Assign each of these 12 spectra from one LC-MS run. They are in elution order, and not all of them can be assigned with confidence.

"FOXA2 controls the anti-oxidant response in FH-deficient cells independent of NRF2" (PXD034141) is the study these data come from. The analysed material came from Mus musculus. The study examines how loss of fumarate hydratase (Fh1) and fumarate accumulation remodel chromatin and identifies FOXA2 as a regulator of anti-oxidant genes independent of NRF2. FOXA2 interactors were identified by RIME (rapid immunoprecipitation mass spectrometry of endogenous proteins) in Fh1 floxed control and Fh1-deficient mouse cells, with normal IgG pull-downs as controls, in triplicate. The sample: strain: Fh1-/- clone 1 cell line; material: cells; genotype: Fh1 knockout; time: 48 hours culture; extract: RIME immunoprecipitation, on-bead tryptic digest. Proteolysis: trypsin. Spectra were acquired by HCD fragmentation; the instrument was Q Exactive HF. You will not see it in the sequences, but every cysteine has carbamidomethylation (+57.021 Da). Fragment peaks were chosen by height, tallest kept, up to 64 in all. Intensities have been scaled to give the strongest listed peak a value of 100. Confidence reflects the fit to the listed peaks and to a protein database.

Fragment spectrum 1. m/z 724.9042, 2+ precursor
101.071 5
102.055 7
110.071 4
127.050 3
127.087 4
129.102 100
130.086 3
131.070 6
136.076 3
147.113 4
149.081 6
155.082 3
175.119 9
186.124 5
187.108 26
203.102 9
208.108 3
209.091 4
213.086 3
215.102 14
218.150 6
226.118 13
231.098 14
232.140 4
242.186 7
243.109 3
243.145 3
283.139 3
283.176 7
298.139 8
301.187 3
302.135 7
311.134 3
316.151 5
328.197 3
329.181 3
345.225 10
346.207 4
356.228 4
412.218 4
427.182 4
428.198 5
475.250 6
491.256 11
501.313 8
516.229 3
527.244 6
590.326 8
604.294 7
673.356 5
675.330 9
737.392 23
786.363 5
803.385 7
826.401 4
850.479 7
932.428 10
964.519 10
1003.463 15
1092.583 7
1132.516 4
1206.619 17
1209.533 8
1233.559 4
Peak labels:
ion	m/z
y1	175.119
y4	491.256
y5	590.326
y6	737.392
y7	850.479
y8	964.519
y9	1092.583
y10	1206.619
b2	242.186
b3	356.228
imm. Q	101.071
Rank 1: LKNQNIFVSQTR as its M+1 isotope
Confidence: secure

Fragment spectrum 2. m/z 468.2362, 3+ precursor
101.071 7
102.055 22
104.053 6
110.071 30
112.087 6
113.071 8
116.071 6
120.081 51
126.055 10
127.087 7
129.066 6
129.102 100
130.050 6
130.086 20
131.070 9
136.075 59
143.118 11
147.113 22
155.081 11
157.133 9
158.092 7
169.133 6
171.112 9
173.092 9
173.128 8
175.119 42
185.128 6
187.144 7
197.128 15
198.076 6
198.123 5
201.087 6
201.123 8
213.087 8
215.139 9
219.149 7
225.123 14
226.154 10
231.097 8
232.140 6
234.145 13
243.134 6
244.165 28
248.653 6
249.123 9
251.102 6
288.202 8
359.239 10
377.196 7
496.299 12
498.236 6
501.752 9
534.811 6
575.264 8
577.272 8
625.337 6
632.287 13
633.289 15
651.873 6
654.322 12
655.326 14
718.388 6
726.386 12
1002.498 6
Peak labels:
ion	m/z
y1	147.113
y8	1002.498
y8^2+	501.752
b2	215.139
y1-H2O	129.102
y1-NH3	130.086
b2-H2O	197.128
a2	187.144
imm. Q	101.071
imm. E	102.055
imm. H	110.071
imm. F	120.081
Rank 1: TIQ(deam)GHLQSENFK
Confidence: uncertain
Other possibilities: ETRKNENAESPK [outside chance]; TIQGHLQSENFK as its M+1 isotope [outside chance]; TIQGHLQSEN(deam)FK [outside chance]

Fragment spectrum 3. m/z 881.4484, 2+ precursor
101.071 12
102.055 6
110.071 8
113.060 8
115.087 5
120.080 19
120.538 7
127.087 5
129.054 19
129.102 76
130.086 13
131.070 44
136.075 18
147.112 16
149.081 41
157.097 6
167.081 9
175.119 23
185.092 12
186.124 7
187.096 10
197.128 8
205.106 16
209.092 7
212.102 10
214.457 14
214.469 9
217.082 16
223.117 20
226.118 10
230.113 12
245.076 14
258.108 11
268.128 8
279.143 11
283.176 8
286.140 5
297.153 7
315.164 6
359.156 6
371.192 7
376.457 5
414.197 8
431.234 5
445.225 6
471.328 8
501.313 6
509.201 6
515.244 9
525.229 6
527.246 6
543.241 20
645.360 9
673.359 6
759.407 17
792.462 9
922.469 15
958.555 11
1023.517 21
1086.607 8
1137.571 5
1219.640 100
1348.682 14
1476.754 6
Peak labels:
ion	m/z
y1	175.119
y3	431.234
y6	759.407
y7	922.469
y8	1023.517
y10	1219.640
y11	1348.682
y12	1476.754
b2	185.092
b3	286.140
b4	414.197
b5	543.241
b2-H2O	167.081
b3-H2O	268.128
b5-H2O	525.229
a2	157.097
a5	515.244
internal-TQE	359.156
imm. Q	101.071
imm. E	102.055
imm. Y	136.075
Rank 1: PSTQEPVTYSQLQQR
Confidence: secure

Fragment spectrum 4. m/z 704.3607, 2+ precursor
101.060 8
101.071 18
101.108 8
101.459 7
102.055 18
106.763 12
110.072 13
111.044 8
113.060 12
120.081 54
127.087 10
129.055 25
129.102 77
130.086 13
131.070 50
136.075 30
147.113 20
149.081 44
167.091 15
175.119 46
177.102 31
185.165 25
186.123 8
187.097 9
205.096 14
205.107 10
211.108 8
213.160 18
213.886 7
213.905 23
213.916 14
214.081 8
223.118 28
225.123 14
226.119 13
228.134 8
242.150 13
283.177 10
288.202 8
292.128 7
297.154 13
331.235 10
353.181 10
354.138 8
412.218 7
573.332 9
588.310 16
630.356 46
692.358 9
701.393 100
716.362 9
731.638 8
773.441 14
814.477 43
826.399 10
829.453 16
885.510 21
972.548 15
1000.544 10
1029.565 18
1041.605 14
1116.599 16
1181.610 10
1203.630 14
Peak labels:
ion	m/z
y1	175.119
y4	573.332
y5	630.356
y6	701.393
y7	814.477
y8	885.510
y9	972.548
y10	1029.565
y11	1116.599
y12	1203.630
b2	205.096
b3	292.128
a2	177.102
internal-IAG	242.150
imm. F	120.081
Rank 1: GFSSGSAIAGGVK(glut)R
Confidence: probable

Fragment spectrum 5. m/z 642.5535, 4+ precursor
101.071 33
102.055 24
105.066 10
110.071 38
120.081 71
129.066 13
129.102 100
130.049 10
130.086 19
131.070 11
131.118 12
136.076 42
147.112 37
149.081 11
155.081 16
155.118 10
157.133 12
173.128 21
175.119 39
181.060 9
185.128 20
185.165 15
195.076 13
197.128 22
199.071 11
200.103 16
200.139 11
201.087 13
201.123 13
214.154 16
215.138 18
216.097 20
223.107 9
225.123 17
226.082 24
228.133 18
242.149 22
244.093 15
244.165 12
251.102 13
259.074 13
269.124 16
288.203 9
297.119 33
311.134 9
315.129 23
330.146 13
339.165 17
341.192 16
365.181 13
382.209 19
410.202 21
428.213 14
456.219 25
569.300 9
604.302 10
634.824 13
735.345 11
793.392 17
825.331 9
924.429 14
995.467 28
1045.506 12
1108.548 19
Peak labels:
ion	m/z
y1	147.112
y3	341.192
y4	456.219
y5	569.300
y7	793.392
y8	924.429
y9	995.467
y10	1108.548
b2	244.093
b3	315.129
b4	428.213
y1-H2O	129.102
y1-NH3	130.086
b2-H2O	226.082
b3-H2O	297.119
b4-H2O	410.202
a1	102.055
a2	216.097
imm. Q	101.071
imm. H	110.071
Rank 1: ENALVQM(ox)ADGSQAQLAMSHLN(deam)GHK
Confidence: probable

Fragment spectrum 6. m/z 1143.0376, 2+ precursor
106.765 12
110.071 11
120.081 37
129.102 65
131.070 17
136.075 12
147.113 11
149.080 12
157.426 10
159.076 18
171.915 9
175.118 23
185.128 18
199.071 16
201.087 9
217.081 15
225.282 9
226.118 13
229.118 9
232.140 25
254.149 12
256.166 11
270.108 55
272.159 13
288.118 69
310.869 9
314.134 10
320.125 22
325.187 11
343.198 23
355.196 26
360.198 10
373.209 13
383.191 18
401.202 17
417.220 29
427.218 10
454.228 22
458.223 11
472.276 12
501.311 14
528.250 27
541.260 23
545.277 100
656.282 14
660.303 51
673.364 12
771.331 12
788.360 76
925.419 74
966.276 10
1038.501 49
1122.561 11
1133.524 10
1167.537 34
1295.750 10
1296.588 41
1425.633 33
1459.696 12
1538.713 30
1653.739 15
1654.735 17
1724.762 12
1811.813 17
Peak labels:
ion	m/z
y1	175.118
y2	232.140
y3	360.198
y4	417.220
y5	545.277
y6	660.303
y7	788.360
y8	925.419
y9	1038.501
y10	1167.537
y11	1296.588
y12	1425.633
y13	1538.713
y14	1653.739
y15	1724.762
y16	1811.813
b2	217.081
b3	288.118
b4	401.202
y5-NH3	528.250
y7-NH3	771.331
b2-H2O	199.071
b3-H2O	270.108
b4-H2O	383.191
b5-H2O	454.228
b6-H2O	541.260
a4	373.209
internal-SA	159.076
internal-AL	185.128
internal-DL	229.118
internal-SAL-H2O	254.149
internal-ALA	256.166
internal-SAL	272.159
internal-SALA	343.198
imm. H	110.071
y14 isotope	1654.735
Rank 1: ESALASADLEEELHQDQGQGR as its M+2 isotope
Confidence: secure

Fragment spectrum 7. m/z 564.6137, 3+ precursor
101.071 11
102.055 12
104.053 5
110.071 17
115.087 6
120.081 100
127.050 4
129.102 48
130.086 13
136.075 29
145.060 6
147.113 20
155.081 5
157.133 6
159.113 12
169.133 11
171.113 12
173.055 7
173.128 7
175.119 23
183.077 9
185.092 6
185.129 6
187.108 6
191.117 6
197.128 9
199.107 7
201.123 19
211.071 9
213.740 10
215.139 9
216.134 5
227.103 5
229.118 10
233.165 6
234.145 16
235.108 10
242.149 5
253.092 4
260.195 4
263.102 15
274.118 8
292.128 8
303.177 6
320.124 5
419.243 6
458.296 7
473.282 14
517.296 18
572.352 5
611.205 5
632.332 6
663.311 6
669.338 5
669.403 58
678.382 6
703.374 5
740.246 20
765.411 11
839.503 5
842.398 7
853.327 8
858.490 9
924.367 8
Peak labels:
ion	m/z
y1	175.119
y4	473.282
y5	572.352
y6	669.403
y8	839.503
b2	253.092
b2^2+	127.050
b5	611.205
b6	740.246
b7	853.327
b8	924.367
imm. Q	101.071
imm. E	102.055
imm. H	110.071
Rank 1: DHDN(deam)QEIAVPVANLR
Confidence: favoured
Other possibilities: DHDNQ(deam)EIAVPVANLR [outside chance]
The doubt is over which residue is modified.

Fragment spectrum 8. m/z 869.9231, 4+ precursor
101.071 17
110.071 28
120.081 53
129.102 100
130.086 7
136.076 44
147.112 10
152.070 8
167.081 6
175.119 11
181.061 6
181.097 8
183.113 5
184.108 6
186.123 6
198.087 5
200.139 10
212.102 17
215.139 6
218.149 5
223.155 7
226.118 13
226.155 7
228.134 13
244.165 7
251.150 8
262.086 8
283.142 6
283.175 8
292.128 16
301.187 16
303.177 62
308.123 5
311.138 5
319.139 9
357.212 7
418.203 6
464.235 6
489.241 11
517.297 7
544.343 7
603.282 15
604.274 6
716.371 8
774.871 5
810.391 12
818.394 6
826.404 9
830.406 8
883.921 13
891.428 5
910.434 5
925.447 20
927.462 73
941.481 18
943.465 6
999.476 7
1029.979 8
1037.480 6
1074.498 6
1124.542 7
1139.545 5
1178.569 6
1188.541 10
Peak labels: none made
Rank 1: unidentified

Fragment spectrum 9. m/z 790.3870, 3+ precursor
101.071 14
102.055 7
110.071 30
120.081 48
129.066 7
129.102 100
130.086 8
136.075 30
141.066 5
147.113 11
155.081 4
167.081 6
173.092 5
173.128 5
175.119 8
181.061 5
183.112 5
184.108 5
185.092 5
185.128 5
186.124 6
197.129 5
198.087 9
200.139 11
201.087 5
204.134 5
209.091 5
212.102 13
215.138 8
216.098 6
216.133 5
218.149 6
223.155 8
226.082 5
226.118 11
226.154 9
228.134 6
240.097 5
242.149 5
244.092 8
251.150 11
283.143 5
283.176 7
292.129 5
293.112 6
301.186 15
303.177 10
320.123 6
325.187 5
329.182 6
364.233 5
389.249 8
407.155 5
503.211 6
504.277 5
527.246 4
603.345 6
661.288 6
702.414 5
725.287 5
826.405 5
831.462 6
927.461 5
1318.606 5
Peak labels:
ion	m/z
y1	147.113
y4	389.249
y5	504.277
y6	603.345
y7	702.414
y8	831.462
y12	1318.606
b2	244.092
b3	407.155
y1-H2O	129.102
y1-NH3	130.086
b2-H2O	226.082
b4-NH3	503.211
a1	101.071
a2	216.098
imm. E	102.055
imm. Y	136.075
Rank 1: QDYLMLATLDENEEVVDGGKK as its M+2 isotope
Confidence: probable

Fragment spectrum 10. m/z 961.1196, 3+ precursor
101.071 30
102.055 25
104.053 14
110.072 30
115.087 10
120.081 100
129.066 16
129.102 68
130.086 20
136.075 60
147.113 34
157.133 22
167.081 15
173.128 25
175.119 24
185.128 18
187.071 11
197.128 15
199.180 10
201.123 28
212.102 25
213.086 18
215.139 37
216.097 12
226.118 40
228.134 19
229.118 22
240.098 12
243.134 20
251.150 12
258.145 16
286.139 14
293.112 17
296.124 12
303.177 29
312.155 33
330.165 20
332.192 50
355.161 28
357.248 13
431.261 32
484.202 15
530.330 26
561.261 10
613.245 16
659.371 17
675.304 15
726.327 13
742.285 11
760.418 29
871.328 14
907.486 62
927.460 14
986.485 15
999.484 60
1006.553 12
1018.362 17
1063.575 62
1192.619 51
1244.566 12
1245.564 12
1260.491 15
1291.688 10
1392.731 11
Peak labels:
ion	m/z
y1	147.113
y3	332.192
y4	431.261
y5	530.330
y6	659.371
y7	760.418
y8	907.486
y9	1006.553
y10	1063.575
y11	1192.619
y12	1291.688
y13	1392.731
b2	243.134
b6	726.327
b10	1260.491
y1-H2O	129.102
y1-NH3	130.086
y2-NH3	258.145
a1	102.055
a2	215.139
internal-TV-CO	173.128
internal-EG	187.071
internal-TV	201.123
internal-PQ	226.118
internal-VE	229.118
internal-VEG	286.139
internal-VET-H2O	312.155
internal-VET	330.165
internal-PQE	355.161
internal-PQEE	484.202
internal-PQEEE	613.245
internal-PQEEEE	742.285
imm. Q	101.071
imm. M	104.053
imm. F	120.081
Rank 1: ELPQEEEEEM(ox)VETVEGVFTEVVGQK as its M+1 isotope
Confidence: secure

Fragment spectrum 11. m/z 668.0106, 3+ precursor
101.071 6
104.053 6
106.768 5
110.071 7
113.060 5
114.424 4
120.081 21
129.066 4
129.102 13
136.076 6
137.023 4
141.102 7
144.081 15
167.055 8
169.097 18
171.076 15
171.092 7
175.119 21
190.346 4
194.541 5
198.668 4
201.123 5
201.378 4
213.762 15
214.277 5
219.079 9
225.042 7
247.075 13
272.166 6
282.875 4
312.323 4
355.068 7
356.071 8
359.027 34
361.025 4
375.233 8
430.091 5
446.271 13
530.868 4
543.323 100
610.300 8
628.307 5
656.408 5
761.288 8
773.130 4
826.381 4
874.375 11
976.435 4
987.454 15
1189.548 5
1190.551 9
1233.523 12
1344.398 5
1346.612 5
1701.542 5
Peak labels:
ion	m/z
y1	175.119
y3	375.233
y4	446.271
y5	543.323
y5^2+	272.166
y6	656.408
b2	247.075
b6	761.288
b7	874.375
b8	987.454
b10	1233.523
b11	1346.612
a2	219.079
internal-PA-CO	141.102
internal-PA	169.097
internal-IS	201.123
imm. M	104.053
imm. H	110.071
imm. Y	136.076
Rank 1: N(deam)MVDYHLIMDLIPAISR
Confidence: secure

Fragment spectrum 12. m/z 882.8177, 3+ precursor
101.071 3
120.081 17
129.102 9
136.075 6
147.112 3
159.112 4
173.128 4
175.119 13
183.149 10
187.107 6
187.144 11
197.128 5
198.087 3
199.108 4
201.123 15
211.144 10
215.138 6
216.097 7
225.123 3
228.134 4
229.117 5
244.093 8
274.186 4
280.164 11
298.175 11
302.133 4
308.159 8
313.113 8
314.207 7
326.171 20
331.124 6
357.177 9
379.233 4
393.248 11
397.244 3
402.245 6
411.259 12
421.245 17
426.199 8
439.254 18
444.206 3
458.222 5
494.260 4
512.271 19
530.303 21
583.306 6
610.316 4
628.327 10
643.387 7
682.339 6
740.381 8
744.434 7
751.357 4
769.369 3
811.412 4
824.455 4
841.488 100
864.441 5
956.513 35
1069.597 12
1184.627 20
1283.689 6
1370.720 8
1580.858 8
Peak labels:
ion	m/z
y1	175.119
y2	274.186
y3	402.245
y4	530.303
y5	643.387
y6	744.434
y7	841.488
y7^2+	421.245
y8	956.513
y9	1069.597
y10	1184.627
y11	1283.689
y12	1370.720
y14	1580.858
b6	682.339
b7	769.369
y7-NH3	824.455
b2-H2O	225.123
b3-H2O	326.171
b4-H2O	439.254
b7-H2O	751.357
b8-H2O	864.441
a2	215.138
internal-SV-CO	159.112
internal-SL-CO	173.128
internal-PL-CO	183.149
internal-SV	187.107
internal-QS-H2O	198.087
internal-PT	199.108
internal-SL	201.123
internal-PL	211.144
internal-QS	216.097
internal-QV	228.134
internal-DI	229.117
internal-PLS-H2O	280.164
internal-PLS	298.175
internal-SVD	302.133
internal-N(-nh3)QS	313.113
internal-SLL	314.207
internal-PLSV	397.244
internal-IN(-nh3)QS	426.199
internal-PLSVD	512.271
imm. Q	101.071
Rank 1: EITIN(-nh3)QSLLAPLSVDIDPTIQQVR
Confidence: uncertain
Other possibilities: EITINQ(-nh3)SLLAPLSVDIDPTIQQVR [outside chance]
The doubt is over which residue is modified.